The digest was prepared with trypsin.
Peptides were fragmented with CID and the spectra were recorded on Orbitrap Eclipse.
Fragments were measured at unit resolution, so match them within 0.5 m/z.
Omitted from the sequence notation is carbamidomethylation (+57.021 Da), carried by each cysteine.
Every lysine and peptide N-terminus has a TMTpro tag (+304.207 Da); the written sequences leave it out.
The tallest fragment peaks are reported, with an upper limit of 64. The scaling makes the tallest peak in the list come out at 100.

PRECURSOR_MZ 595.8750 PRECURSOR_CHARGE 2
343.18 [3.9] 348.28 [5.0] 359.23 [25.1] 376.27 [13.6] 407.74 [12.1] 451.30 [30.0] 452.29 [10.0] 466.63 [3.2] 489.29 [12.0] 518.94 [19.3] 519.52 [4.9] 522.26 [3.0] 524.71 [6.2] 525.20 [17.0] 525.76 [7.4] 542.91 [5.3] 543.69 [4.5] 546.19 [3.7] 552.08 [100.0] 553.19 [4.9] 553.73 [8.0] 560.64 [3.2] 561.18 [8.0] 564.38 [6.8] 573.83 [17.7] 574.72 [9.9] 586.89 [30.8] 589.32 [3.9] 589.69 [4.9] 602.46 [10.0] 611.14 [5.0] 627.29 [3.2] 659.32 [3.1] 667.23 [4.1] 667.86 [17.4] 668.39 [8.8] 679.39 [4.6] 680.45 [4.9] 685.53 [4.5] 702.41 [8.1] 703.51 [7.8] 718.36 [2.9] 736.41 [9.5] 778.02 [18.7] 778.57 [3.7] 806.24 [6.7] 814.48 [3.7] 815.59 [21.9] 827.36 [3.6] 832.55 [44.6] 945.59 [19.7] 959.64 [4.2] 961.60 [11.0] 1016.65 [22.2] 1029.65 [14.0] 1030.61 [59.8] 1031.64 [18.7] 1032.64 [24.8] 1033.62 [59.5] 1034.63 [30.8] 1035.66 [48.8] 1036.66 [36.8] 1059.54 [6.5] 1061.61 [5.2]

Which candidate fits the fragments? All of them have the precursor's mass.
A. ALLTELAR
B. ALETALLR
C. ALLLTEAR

Answer: A (ALLTELAR). Series b and y, matched ions: 11 for A, 6 for B and 8 for C.

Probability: 0.99
Peak annotations: [(359.23, "y3"), (589.32, "y5"), (702.41, "y6"), (815.59, "y7"), (376.27, "b1"), (489.29, "b2"), (602.46, "b3"), (703.51, "b4"), (832.55, "b5"), (945.59, "b6"), (1016.65, "b7"), (814.48, "b5-H2O"), (348.28, "a1"), (586.89, "p-H2O 2+")]